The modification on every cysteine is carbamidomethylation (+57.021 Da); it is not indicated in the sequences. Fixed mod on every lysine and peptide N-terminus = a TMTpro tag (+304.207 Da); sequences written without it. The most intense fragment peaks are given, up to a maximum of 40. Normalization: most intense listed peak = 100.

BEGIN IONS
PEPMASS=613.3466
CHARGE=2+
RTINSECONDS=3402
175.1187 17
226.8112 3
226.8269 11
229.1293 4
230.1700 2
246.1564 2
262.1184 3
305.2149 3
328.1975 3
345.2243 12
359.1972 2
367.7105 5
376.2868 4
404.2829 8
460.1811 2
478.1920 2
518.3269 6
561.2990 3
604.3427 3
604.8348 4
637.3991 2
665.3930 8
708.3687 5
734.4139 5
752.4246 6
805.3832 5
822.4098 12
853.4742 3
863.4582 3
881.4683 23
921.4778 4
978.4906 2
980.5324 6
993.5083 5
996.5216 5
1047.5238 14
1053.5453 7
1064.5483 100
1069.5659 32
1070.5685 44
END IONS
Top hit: VNFSEVAR, probability 99%
Modified residues: only the fixed ones
Theoretical neutral mass: 1224.6787 Da
Share of listed intensity explained: 38%
Bonds covered: 7 of 7
From protein: S-adenosylmethionine synthase (metK, Q6MPK2)
Protein positions: 63-70
Assignments: 175.1187 (y1) | 246.1564 (y2) | 345.2243 (y3) | 561.2990 (y5) | 708.3687 (y6) | 822.4098 (y7) | 404.2829 (b1) | 518.3269 (b2) | 665.3930 (b3) | 752.4246 (b4) | 881.4683 (b5) | 980.5324 (b6) | 229.1293 (y2-NH3) | 328.1975 (y3-NH3) | 805.3832 (y7-NH3) | 734.4139 (b4-H2O) | 863.4582 (b5-H2O) | 376.2868 (a1) | 637.3991 (a3) | 853.4742 (a5) | 604.3427 (p-H2O^2) | 604.8348 (p-NH3^2) | 478.1920 (NFSE internal) | 305.2149 (whole tag)

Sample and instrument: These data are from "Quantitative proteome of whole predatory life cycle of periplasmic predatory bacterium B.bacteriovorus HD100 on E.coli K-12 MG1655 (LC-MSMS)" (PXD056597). Source organism: Bdellovibrio bacteriovorus HD100. Recorded for this sample: strain: HD100 and K-12 MG1655; material: cell pellet; genotype: wild type; medium: Ca/HEPES buffer. Digestion: trypsin. The experiment used Orbitrap Fusion Lumos as its mass spectrometer.